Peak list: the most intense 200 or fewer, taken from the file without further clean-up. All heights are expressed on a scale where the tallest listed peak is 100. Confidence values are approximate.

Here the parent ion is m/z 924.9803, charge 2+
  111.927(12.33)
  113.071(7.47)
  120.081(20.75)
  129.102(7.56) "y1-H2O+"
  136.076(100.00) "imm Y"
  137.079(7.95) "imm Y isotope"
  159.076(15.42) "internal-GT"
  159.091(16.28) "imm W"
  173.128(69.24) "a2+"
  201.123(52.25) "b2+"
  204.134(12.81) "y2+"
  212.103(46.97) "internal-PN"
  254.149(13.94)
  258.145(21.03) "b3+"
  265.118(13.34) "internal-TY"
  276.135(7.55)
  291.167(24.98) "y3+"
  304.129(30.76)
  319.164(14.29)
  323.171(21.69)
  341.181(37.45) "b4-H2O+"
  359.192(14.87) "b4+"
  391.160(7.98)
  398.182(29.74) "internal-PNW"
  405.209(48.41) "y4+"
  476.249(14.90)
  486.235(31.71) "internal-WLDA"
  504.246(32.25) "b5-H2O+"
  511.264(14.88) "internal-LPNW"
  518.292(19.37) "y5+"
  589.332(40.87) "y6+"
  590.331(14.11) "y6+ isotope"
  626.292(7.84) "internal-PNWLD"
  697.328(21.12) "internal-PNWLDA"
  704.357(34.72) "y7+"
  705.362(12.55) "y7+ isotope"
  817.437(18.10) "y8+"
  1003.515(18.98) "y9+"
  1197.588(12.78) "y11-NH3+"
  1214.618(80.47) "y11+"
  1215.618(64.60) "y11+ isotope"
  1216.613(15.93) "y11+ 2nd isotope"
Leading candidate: SLGTYLPNWLDAINSGK
Reliability: 0.99
PTMs: none; Chemical formula: C84H129N21O26; Precursor error: +2.3 ppm; Share of listed intensity explained: 86%; Protein match: Photosystem I P700 chlorophyll a apoprotein A2 (psaB, Q31LJ1); Neutral mass: 1847.946 Da; Specificity: one end was not made by the enzyme

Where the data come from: Material from Synechococcus elongatus PCC 7942 = FACHB-805 was analysed. The study examines how thylakoid membranes and photosynthetic complexes are formed in the cyanobacterium Synechococcus elongatus PCC 7942. Thylakoid biogenesis was modulated by light: cultures were grown 14 days under growth light or high light, then the high-light culture was moved to low light for 5 days. Thylakoid membrane proteomes were compared across these stages by label-free quantification. Sample details: strain: PCC 7942; material: isolated thylakoid membranes; genotype: wild type; medium: BG11; treatment: growth light (40 µmol photons m-2 s-1); time: 14 days. Peptides were generated by digestion with trypsin. The peptides were measured on Q Exactive.